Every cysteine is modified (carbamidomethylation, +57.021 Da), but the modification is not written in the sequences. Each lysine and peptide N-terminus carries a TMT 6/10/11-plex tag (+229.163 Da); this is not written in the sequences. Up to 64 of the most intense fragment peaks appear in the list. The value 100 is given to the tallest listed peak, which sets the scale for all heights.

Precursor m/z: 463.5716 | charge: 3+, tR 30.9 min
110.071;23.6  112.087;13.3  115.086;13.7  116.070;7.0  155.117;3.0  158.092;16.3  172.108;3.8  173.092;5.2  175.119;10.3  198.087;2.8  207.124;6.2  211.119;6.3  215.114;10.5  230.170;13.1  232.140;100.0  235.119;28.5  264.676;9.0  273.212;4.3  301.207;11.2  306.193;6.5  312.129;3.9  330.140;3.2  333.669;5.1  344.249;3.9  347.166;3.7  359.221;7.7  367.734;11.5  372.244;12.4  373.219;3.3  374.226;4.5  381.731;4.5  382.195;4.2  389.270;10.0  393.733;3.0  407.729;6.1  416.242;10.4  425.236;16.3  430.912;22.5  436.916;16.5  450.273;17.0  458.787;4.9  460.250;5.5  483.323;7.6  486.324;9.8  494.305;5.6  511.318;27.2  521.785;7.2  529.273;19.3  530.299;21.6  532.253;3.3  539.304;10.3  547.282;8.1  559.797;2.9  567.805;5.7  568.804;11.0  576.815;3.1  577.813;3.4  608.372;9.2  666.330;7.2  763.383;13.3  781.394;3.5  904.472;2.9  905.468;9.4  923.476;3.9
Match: AARPHS[Phospho]IDGR
Probability: 99%
PTMs: phosphorylation on S6 | Precursor error: +0.4 ppm | Cleavages seen: 8 of 9 | Species: Homo sapiens | Order taken from the database: P4-H5
Peak assignments:
232.140  y2
235.119  PH internal
511.318  b3-NH3
110.071  Imm-H
430.912  parent-H3PO4^3
530.299  b8-H3PO4^2
529.273  y5-H3PO4
158.092  y1-NH3
112.087  Imm-R-NH3
763.383  y7-H3PO4
230.170  tag ion
372.244  b2
301.207  b1
215.114  y2-NH3
416.242  b6-H3PO4^2
175.119  y1
608.372  b4-NH3
264.676  b3^2
666.330  y6-H3PO4
207.124  PH-CO internal
460.250  y4
333.669  y6-H3PO4^2
381.731  b5^2
273.212  a1
382.195  y7-H3PO4^2
344.249  a2
347.166  y3
373.219  b5-NH3^2
330.140  y3-NH3

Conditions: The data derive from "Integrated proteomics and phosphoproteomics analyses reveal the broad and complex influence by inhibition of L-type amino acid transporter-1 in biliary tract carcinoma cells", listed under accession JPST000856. The sample material stems from Homo sapiens. Sample conditions: strain: HuCCT1; material: biliary tract cancer cells; extract: IMAC phosphopeptide enrichment. Protease used: trypsin. The mass spectrometer was Q Exactive.